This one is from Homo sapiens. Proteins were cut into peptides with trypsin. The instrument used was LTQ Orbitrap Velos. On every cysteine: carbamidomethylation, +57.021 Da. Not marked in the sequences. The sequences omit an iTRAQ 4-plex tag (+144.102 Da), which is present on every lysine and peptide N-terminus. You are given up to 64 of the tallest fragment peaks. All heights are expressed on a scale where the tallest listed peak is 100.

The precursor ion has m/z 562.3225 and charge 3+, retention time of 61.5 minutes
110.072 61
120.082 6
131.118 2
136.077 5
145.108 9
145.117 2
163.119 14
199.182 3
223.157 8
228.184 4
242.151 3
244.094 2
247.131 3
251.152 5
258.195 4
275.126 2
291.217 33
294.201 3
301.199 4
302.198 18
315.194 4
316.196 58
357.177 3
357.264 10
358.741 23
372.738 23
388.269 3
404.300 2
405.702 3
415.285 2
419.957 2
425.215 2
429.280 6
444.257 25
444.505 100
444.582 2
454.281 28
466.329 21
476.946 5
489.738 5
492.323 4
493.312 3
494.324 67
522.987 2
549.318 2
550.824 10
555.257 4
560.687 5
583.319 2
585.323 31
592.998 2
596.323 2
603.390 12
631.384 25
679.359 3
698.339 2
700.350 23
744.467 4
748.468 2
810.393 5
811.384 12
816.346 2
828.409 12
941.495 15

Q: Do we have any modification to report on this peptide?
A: Nope.

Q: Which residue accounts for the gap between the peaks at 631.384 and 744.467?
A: A gap of 113.083 fits leucine or isoleucine (L/I), residue mass 113.084.

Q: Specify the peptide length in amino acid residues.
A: Length: 11 residues.

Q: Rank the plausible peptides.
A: LVHHILQDMYK
Reliability: 99%
Close rivals: none

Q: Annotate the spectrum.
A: 291.22: y(1); 454.28: y(2); 585.32: y(3); 700.35: y(4); 828.41: y(5); 941.50: y(6); 596.32: y(8)++; 258.20: b(1); 357.26: b(2); 494.32: b(3); 631.38: b(4); 316.20: b(4)++; 744.47: b(5); 372.74: b(5)++; 429.28: b(6)++; 493.31: b(7)++; 550.82: b(8)++; 810.39: y(5)-H2O; 811.38: y(5)-NH3; 405.70: y(5)-H2O++; 466.33: a(3); 603.39: a(4); 223.16: int. HI-CO; 242.15: int. LQ; 244.09: int. QD; 247.13: int. HH-CO; 251.15: int. HI; 275.13: int. HH; 357.18: int. LQD; 110.07: immonium H; 136.08: immonium Y